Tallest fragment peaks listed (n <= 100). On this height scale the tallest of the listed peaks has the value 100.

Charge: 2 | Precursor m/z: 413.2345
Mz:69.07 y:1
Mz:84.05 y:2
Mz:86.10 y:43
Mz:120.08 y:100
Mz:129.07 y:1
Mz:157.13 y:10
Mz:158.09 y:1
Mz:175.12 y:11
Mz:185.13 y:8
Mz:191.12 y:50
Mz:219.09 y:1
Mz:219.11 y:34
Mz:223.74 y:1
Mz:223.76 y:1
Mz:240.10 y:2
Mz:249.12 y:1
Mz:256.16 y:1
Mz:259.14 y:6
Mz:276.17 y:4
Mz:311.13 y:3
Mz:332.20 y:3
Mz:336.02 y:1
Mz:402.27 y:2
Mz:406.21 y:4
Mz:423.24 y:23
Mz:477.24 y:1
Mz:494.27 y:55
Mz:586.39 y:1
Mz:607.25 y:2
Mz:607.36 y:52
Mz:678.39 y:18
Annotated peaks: {"175.12": "y1", "276.17": "y2", "423.24": "y3", "494.27": "y4", "607.36": "y5", "678.39": "y6", "219.11": "b2", "332.20": "b3", "158.09": "y1-NH3", "259.14": "y2-NH3", "406.21": "y3-NH3", "191.12": "a2", "157.13": "AI-CO internal", "185.13": "AI internal", "249.12": "FT internal", "256.16": "AIA internal", "86.10": "imm L/I", "120.08": "imm F"}
Leading candidate: FAIAFTR
Est. probability: 99%
Other candidates: -
Modified residues: none
Error: -0.0 ppm
Bond coverage: 6 of 6
Protein: Small ribosomal subunit protein eS1 (RPS1, A0A2J8EEL9)
Taxon: Verticillium dahliae
Peptide ends: one end was not made by the enzyme
Order not fixed by the main ion series: none

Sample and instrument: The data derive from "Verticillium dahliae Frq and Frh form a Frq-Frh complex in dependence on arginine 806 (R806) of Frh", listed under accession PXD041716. Source organism: Verticillium dahliae JR2. Proteolytic enzyme: trypsin. Instrument of acquisition: Q Exactive HF. Fragments with a clear isotope pattern were recalculated as singly charged ions.